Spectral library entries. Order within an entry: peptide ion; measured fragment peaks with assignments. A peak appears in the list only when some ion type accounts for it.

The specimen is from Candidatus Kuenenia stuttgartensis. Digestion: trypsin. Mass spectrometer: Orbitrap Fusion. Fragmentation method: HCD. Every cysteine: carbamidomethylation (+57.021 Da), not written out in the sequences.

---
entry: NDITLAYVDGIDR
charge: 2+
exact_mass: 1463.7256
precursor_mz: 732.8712
peakList:
- [175.120, 18, "y1"]
- [187.145, 4, "int(IT-CO)"]
- [197.130, 3, "int(IT-H2O)"]
- [202.083, 12, "a2"]
- [212.068, 3, "b2-H2O"]
- [215.140, 9, "int(IT)"]
- [230.078, 56, "b2"]
- [273.121, 2, "y2-NH3"]
- [286.178, 3, "int(TLA)"]
- [290.147, 3, "y2"]
- [312.157, 4, "int(DIT-H2O)"]
- [315.168, 4, "a3"]
- [325.152, 4, "b3-H2O"]
- [326.136, 6, "b3-NH3"]
- [330.168, 3, "int(DIT)"]
- [343.163, 36, "b3"]
- [426.201, 30, "b4-H2O"]
- [427.185, 6, "b4-NH3"]
- [444.211, 18, "b4"]
- [460.254, 54, "y4"]
- [539.285, 7, "b5-H2O"]
- [557.296, 3, "b5"]
- [575.282, 19, "y5"]
- [611.306, 2, "b6-NH3"]
- [628.333, 4, "b6"]
- [674.351, 28, "y6"]
- [837.415, 77, "y7"]
- [908.453, 97, "y8"]
- [1021.537, 54, "y9"]
- [1104.574, 2, "y10-H2O"]
- [1122.585, 100, "y10"]
- [1235.669, 12, "y11"]
P(correct): 99%

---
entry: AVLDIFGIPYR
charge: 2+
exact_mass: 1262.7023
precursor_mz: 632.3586
peakList:
- [120.082, 3, "F immonium"]
- [143.119, 37, "a2"]
- [171.114, 37, "b2"]
- [175.120, 8, "y1"]
- [185.166, 2, "int(VL-CO)"]
- [201.125, 4, "int(LD-CO)"]
- [213.161, 1, "int(VL)"]
- [229.120, 9, "int(LD)"]
- [233.130, 1, "int(PY-CO)"]
- [233.166, 3, "int(IF-CO)"]
- [261.125, 2, "int(PY)"]
- [261.161, 2, "int(IF)"]
- [284.198, 6, "b3"]
- [318.183, 3, "int(IFG)"]
- [321.157, 1, "y2-NH3"]
- [328.188, 5, "int(VLD)"]
- [338.184, 1, "y2"]
- [342.204, 7, "int(LDI)"]
- [376.189, 2, "int(DIF)"]
- [399.226, 26, "b4"]
- [418.211, 15, "y3-NH3"]
- [433.210, 3, "int(DIFG)"]
- [435.237, 43, "y3"]
- [484.316, 4, "a5"]
- [512.311, 3, "b5"]
- [548.322, 8, "y4"]
- [605.344, 57, "y5"]
- [716.402, 1, "b7"]
- [735.387, 1, "y6-NH3"]
- [752.413, 100, "y6"]
- [865.498, 36, "y7"]
- [980.525, 55, "y8"]
- [1093.610, 40, "y9"]
P(correct): 99%

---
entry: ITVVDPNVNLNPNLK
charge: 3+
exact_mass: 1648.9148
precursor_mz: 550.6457
peakList:
- [147.114, 5, "y1"]
- [171.150, 10, "int(VV-CO)"]
- [173.130, 14, "int(TV-CO)"]
- [183.114, 4, "int(TV-H2O)"]
- [184.109, 5, "int(PN-CO)"]
- [187.145, 26, "a2"]
- [197.130, 16, "b2-H2O"]
- [199.146, 6, "int(VV)"]
- [200.141, 7, "int(NL-CO)"]
- [201.125, 14, "int(TV)"]
- [212.105, 46, "int(PN)"]
- [214.120, 6, "int(NV)"]
- [215.140, 26, "b2"]
- [228.136, 9, "int(NL)"]
- [260.199, 8, "y2"]
- [296.199, 30, "b3-H2O"]
- [311.173, 11, "int(PNV)"]
- [314.173, 13, "int(VVD)"]
- [314.209, 8, "b3"]
- [325.189, 16, "int(LNP)"]
- [327.132, 10, "int(DPN)"]
- [374.242, 7, "y3"]
- [385.284, 5, "a4"]
- [411.226, 4, "int(VVDP)"]
- [413.279, 8, "b4"]
- [415.222, 8, "int(TVVD)"]
- [425.217, 7, "int(PNVN)"]
- [426.201, 9, "int(VDPN)"]
- [439.233, 6, "int(NLNP)"]
- [454.269, 10, "y4-NH3"]
- [471.296, 100, "y4"]
- [510.295, 10, "b5-H2O"]
- [528.306, 28, "b5"]
- [538.302, 4, "int(PNVNL)"]
- [553.307, 10, "y10-NH3++"]
- [561.821, 16, "y10++"]
- [568.312, 8, "y5-NH3"]
- [585.340, 47, "y5"]
- [625.360, 6, "b6"]
- [698.425, 38, "y6"]
- [721.392, 7, "b7-H2O"]
- [739.404, 29, "b7"]
- [795.441, 14, "y7-NH3"]
- [812.469, 69, "y7"]
- [838.473, 5, "b8"]
- [894.511, 4, "y8-NH3"]
- [911.537, 16, "y8"]
- [1025.581, 5, "y9"]
- [1105.607, 8, "y10-NH3"]
- [1122.634, 10, "y10"]
- [1220.635, 4, "y11-NH3"]
- [1237.662, 5, "y11"]
P(correct): 99%

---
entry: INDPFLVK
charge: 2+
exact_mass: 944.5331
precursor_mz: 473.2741
peakList:
- [120.082, 10, "F immonium"]
- [129.103, 13, "y1-H2O"]
- [130.087, 7, "y1-NH3"]
- [147.114, 17, "y1"]
- [200.141, 8, "a2"]
- [211.109, 10, "b2-NH3"]
- [217.135, 7, "int(PF-CO)"]
- [228.136, 15, "b2"]
- [230.078, 4, "int(ND)"]
- [245.130, 19, "int(PF)"]
- [246.183, 13, "y2"]
- [261.161, 3, "int(FL)"]
- [302.199, 3, "y5++"]
- [326.136, 4, "b3-NH3"]
- [327.131, 4, "int(NDP)"]
- [343.163, 6, "b3"]
- [358.214, 30, "int(PFL)"]
- [359.267, 15, "y3"]
- [360.157, 17, "int(DPF)"]
- [457.283, 12, "int(PFLV)"]
- [506.336, 9, "y4"]
- [559.290, 3, "a5"]
- [570.259, 9, "b5-NH3"]
- [587.286, 17, "b5"]
- [603.390, 100, "y5"]
- [718.417, 22, "y6"]
- [815.434, 18, "y7-NH3"]
- [832.461, 52, "y7"]
P(correct): 99%